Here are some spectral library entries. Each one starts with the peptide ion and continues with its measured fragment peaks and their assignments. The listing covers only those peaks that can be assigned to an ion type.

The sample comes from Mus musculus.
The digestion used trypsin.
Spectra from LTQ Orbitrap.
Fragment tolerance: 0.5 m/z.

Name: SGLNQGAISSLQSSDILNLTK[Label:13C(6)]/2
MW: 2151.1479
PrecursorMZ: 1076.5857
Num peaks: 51
481.19 10 y4
500.08 4 b5
594.24 23 y5
610.29 11 b7-H2O or y11-H2O 2+
611.09 15 b7-NH3
706.34 6 y13 2+
707.39 16 y6
713.24 4 a8
723.28 13 b8-H2O
724.17 17 b8-NH3
741.21 10 b8
742.13 4 b8 isotope
810.34 6 b9-H2O
811.24 6 b9-NH3
822.39 8 y7
828.34 6 b9
890.82 4 y17 2+
897.30 4 b10-H2O
909.45 13 y8
915.20 7 b10
947.67 10 y18 2+
996.34 45 y9
997.21 6 y9 isotope
1010.38 7 b11-H2O
1028.42 8 b11
1029.42 3 b11 isotope
1124.43 21 y10
1125.32 6 y10 isotope
1156.57 9 b12
1225.41 5 b13-H2O
1237.43 22 y11
1238.50 9 y11 isotope
1243.50 4 b13
1324.40 33 y12
1325.31 10 y12 isotope
1411.44 100 y13
1412.63 31 y13 isotope
1445.34 9 b15
1446.37 6 b15 isotope
1524.69 27 y14
1525.55 5 y14 isotope
1558.46 8 b16
1652.61 17 y16
1671.46 10 b17
1672.64 10 b17 isotope
1767.57 3 b18-H2O
1785.67 4 b18
1786.64 3 b18 isotope
1898.63 8 b19
1899.67 3 b19 isotope
1982.84 3 b20-NH3
Assignment confidence: confident

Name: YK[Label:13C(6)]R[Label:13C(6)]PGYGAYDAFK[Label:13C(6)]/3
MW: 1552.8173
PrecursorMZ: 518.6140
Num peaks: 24
153.24 4 y1
298.20 4 b2
300.20 4 y2
371.32 36 y3
372.22 5 y3 isotope
389.15 12 y7 2+ or b6 2+
417.79 6 b7 2+
453.47 26 b8 2+
460.41 14 b3
486.37 15 y4
534.95 7 b9 2+
547.94 18 y10 2+
592.35 87 b10 2+
614.59 8 b5
618.95 8 b11-H2O 2+
629.13 100 y11 2+
649.36 34 y5
650.32 7 y5 isotope
692.60 11 b12-H2O 2+
695.92 43 y12 2+
701.59 45 b12 2+
720.45 9 y6
777.52 23 b6 or y7
905.66 6 b8
Assignment confidence: confident